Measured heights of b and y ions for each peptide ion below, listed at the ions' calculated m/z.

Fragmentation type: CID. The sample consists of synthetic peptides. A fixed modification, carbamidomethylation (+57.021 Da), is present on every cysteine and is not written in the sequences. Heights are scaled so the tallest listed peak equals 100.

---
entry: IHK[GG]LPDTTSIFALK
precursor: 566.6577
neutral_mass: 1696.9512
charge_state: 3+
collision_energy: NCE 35
ms2:
- [166.121, 3, "y3++"]
- [251.150, 42, "b2+"]
- [260.197, 4, "y2+"]
- [296.197, 4, "y5++"]
- [303.690, 12, "b4++"]
- [331.234, 9, "y3+"]
- [339.713, 2, "y6++"]
- [352.216, 14, "b5++"]
- [390.237, 10, "y7++"]
- [409.730, 49, "b6++"]
- [440.761, 8, "y8++"]
- [460.253, 31, "b7++"]
- [478.302, 33, "y4+"]
- [493.288, 22, "b3+"]
- [498.274, 2, "y9++"]
- [510.777, 39, "b8++"]
- [546.800, 79, "y10++"]
- [591.386, 32, "y5+"]
- [603.342, 6, "y11++"]
- [606.372, 69, "b4+"]
- [610.835, 17, "b10++"]
- [678.419, 100, "y6+"]
- [684.370, 10, "b11++"]
- [703.425, 3, "b5+"]
- [719.888, 9, "b12++"]
- [724.411, 60, "y12++"]
- [776.430, 21, "b13++"]
- [779.466, 62, "y7+"]
- [792.941, 23, "y13++"]
- [818.452, 18, "b6+"]
- [880.514, 35, "y8+"]
- [919.500, 6, "b7+"]
- [995.541, 7, "y9+"]
- [1092.594, 17, "y10+"]

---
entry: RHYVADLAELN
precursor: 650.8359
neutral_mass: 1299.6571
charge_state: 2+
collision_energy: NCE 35
ms2:
- [246.145, 2, "y2+"]
- [294.167, 2, "b2+"]
- [314.172, 2, "b5++"]
- [371.685, 2, "b6++"]
- [375.187, 2, "y3+"]
- [428.227, 6, "b7++"]
- [446.225, 2, "y4+"]
- [457.231, 2, "b3+"]
- [463.746, 10, "b8++"]
- [528.267, 100, "b9++"]
- [556.299, 9, "b4+"]
- [559.309, 2, "y5+"]
- [584.809, 52, "b10++"]
- [627.336, 6, "b5+"]
- [742.363, 11, "b6+"]
- [745.373, 1, "y7+"]
- [855.447, 13, "b7+"]
- [926.484, 19, "b8+"]
- [1055.527, 20, "b9+"]
- [1168.611, 3, "b10+"]

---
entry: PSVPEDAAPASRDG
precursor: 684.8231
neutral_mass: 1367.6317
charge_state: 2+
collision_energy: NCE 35
ms2:
- [284.160, 10, "b3+"]
- [430.199, 4, "y9++"]
- [434.199, 2, "y4+"]
- [505.237, 2, "y5+"]
- [510.256, 3, "b5+"]
- [543.247, 33, "y11++"]
- [589.794, 4, "b12++"]
- [592.781, 19, "y12++"]
- [602.289, 34, "y6+"]
- [625.283, 10, "b6+"]
- [647.307, 12, "b13++"]
- [673.326, 6, "y7+"]
- [744.363, 17, "y8+"]
- [767.357, 7, "b8+"]
- [859.390, 7, "y9+"]
- [988.433, 3, "y10+"]
- [1085.486, 100, "y11+"]
- [1184.554, 4, "y12+"]
- [1271.586, 1, "y13+"]

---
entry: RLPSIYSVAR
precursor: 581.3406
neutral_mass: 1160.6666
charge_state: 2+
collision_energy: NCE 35
ms2:
- [175.119, 14, "y1+"]
- [246.156, 2, "y2+"]
- [270.192, 7, "b2+"]
- [298.164, 2, "y5++"]
- [345.224, 2, "y3+"]
- [365.716, 1, "b6++"]
- [409.232, 5, "b7++"]
- [432.257, 5, "y4+"]
- [446.748, 9, "y8++"]
- [454.277, 4, "b4+"]
- [494.285, 2, "b9++"]
- [503.290, 2, "y9++"]
- [567.361, 18, "b5+"]
- [595.320, 8, "y5+"]
- [708.404, 7, "y6+"]
- [730.425, 19, "b6+"]
- [795.436, 7, "y7+"]
- [817.457, 19, "b7+"]
- [892.489, 100, "y8+"]
- [916.525, 29, "b8+"]
- [987.562, 51, "b9+"]
- [1005.573, 53, "y9+"]

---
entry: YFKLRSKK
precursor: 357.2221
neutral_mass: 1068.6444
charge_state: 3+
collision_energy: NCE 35
ms2:
- [147.113, 8, "y1+"]
- [276.663, 2, "b4++"]
- [311.139, 17, "b2+"]
- [316.216, 15, "y5++"]
- [380.264, 100, "y6++"]
- [398.229, 3, "b6++"]
- [439.234, 2, "b3+"]
- [453.798, 90, "y7++"]
- [462.277, 79, "b7++"]
- [631.425, 9, "y5+"]

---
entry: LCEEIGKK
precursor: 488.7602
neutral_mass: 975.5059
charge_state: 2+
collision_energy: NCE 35
ms2:
- [147.113, 4, "y1+"]
- [274.122, 24, "b2+"]
- [275.208, 4, "y2+"]
- [332.229, 14, "y3+"]
- [403.165, 8, "b3+"]
- [415.707, 5, "b7++"]
- [432.218, 72, "y7++"]
- [445.313, 19, "y4+"]
- [532.207, 12, "b4+"]
- [574.356, 21, "y5+"]
- [645.291, 6, "b5+"]
- [702.313, 3, "b6+"]
- [703.398, 100, "y6+"]
- [830.408, 18, "b7+"]
- [863.429, 21, "y7+"]

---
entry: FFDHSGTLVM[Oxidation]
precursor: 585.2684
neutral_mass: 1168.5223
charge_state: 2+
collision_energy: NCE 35
ms2:
- [166.053, 7, "y1+"]
- [265.122, 24, "y2+"]
- [295.144, 2, "b2+"]
- [378.206, 5, "y3+"]
- [410.171, 1, "b3+"]
- [453.211, 2, "b8++"]
- [479.253, 3, "y4+"]
- [502.745, 7, "b9++"]
- [511.734, 1, "y9++"]
- [536.275, 2, "y5+"]
- [547.230, 4, "b4+"]
- [623.307, 2, "y6+"]
- [634.262, 2, "b5+"]
- [691.283, 2, "b6+"]
- [760.366, 1, "y7+"]
- [792.331, 9, "b7+"]
- [875.393, 8, "y8+"]
- [905.415, 34, "b8+"]
- [1004.484, 100, "b9+"]

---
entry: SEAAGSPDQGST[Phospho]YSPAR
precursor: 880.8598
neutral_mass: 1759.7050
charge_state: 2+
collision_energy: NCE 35
ms2:
- [288.119, 7, "b3+"]
- [343.209, 30, "y3+"]
- [359.156, 3, "b4+"]
- [430.241, 37, "y4+"]
- [503.210, 21, "b6+"]
- [523.719, 2, "y9++"]
- [593.304, 20, "y5+"]
- [600.262, 2, "b7+"]
- [629.759, 18, "y11++"]
- [673.275, 5, "y12++"]
- [701.785, 15, "y13++"]
- [715.289, 18, "b8+"]
- [737.304, 23, "y14++"]
- [772.823, 37, "y15++"]
- [774.318, 11, "y6+"]
- [837.344, 5, "y16++"]
- [843.348, 8, "b9+"]
- [861.350, 4, "y7+"]
- [900.369, 4, "b10+"]
- [918.372, 29, "y8+"]
- [987.401, 5, "b11+"]
- [1161.457, 6, "y10+"]
- [1258.510, 100, "y11+"]
- [1331.479, 7, "b13+"]
- [1345.542, 9, "y12+"]
- [1402.563, 23, "y13+"]
- [1418.511, 6, "b14+"]
- [1473.601, 2, "y14+"]
- [1586.601, 4, "b16+"]